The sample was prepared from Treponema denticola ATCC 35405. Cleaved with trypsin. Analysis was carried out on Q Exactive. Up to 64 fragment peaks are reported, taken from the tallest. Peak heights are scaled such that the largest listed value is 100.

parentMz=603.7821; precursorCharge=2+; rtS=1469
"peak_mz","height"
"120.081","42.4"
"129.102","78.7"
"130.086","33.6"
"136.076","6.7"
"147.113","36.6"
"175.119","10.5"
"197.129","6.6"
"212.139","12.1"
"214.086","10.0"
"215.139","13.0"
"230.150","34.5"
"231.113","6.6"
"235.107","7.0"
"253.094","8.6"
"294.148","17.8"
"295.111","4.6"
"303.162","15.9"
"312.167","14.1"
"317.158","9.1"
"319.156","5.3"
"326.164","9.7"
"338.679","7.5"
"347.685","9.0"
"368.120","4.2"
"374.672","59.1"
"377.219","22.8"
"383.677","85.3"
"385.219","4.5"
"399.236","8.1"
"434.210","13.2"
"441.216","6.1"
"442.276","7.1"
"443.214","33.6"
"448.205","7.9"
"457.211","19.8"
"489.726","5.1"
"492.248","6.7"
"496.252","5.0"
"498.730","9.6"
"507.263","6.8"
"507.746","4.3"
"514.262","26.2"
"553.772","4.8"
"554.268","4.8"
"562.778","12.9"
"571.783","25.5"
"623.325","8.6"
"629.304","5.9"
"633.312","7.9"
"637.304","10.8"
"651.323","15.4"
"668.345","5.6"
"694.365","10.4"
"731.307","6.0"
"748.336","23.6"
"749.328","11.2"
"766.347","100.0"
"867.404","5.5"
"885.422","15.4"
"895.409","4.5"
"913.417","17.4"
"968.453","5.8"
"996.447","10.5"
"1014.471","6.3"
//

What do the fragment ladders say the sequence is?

The 2+ precursor ion, m/z 603.7821, has neutral mass 1205.550 Da.

From a start of water plus a proton (19.018), the y ions read from the C-terminal end:
y1 147.113: +128.095 = K
y2 294.148: +147.035 = M(+15.99)
y3 441.216: +147.068 = F
Beyond the last y ion, up to the whole peptide (MH+): 765.34 = a gap, left open

b series from the N-terminal end, starting value H+ (1.007):
b? 399.236: +398.229 = a gap, left open
b? 514.262: +115.026 = D
b? 651.323: +137.061 = H
b? 766.347: +115.024 = D
b? 913.417: +147.070 = F
Delta mass, final b ion to full peptide (MH+ minus water): 275.13 = maybe F + Q, or K + M(+15.99); order not shown

Result: [398.229]DHDFM[+15.9949]K, incomplete where a mass is shown.

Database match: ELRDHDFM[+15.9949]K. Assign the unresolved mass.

ELR weighs 398.228, for the gap of 398.229.
Its calculated mass is 1205.550 Da, and the precursor gives 1205.550.

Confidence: 99%
Fragment assignments:
| m/z | ion |
|---|---|
| 120.08 | immonium F |
| 129.10 | y1-H2O |
| 130.09 | y1-NH3 |
| 147.11 | y1 |
| 215.14 | a2 |
| 230.15 | y2-CH4SO |
| 253.09 | int. DH |
| 294.15 | y2 |
| 295.11 | int. FM[+15.9949] |
| 317.16 | b5-H2O(2+) |
| 326.16 | b5(2+) |
| 368.12 | int. DHD |
| 374.67 | b6-H2O(2+) |
| 377.22 | y3-CH4SO |
| 383.68 | b6(2+) |
| 385.22 | int. LRD |
| 399.24 | b3 |
| 441.22 | y3 |
| 448.21 | b7-H2O(2+) |
| 457.21 | b7(2+) |
| 492.25 | y4-CH4SO |
| 496.25 | b4-H2O |
| 514.26 | b4 |
| 571.78 | prec-CH4SO(2+) |
| 623.33 | a5 |
| 629.30 | y5-CH4SO |
| 633.31 | b5-H2O |
| 651.32 | b5 |
| 748.34 | b6-H2O |
| 749.33 | b6-NH3 |
| 766.35 | b6 |
| 885.42 | a7 |
| 895.41 | b7-H2O |
| 913.42 | b7 |
| 996.45 | b8-CH4SO |